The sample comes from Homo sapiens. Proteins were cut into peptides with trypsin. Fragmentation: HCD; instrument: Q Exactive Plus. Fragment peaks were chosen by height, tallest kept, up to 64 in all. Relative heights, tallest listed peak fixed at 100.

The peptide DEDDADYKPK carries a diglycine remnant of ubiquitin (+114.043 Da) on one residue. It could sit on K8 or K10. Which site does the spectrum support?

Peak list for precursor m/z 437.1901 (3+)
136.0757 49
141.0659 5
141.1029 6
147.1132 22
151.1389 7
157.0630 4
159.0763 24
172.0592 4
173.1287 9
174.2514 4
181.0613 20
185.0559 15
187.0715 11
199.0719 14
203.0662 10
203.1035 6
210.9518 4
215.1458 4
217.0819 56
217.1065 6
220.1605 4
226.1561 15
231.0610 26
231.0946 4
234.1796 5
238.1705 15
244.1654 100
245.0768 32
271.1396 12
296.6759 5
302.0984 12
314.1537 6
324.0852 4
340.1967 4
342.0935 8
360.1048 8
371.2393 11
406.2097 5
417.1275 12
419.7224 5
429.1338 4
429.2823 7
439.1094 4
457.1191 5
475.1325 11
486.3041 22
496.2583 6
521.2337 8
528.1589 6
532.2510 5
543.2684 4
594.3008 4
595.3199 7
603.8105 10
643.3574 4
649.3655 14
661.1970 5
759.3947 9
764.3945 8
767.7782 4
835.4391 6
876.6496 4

On the basis of y1 at 147.1132 and y2 at 244.1654, the site that fits is K8, not K10. The modified site is K8, giving DEDDADYK(gg)PK.

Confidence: 0.99
Identified fragments:
147.1132 y1
244.1654 y2
486.3041 y3
649.3655 y4
764.3945 y5
835.4391 y6
245.0768 b2
360.1048 b3
475.1325 b4
661.1970 b6
226.1561 y2-18
342.0935 b3-18
457.1191 b4-18
528.1589 b5-18
217.0819 a2
159.0763 internal DA-28
187.0715 internal DA
203.0662 internal DD-28
231.0610 internal DD
302.0984 internal DDA
340.1967 internal K(gg)P
406.2097 internal YK(gg)
417.1275 internal DDAD
521.2337 internal DYK(gg)
136.0757 imm(Y)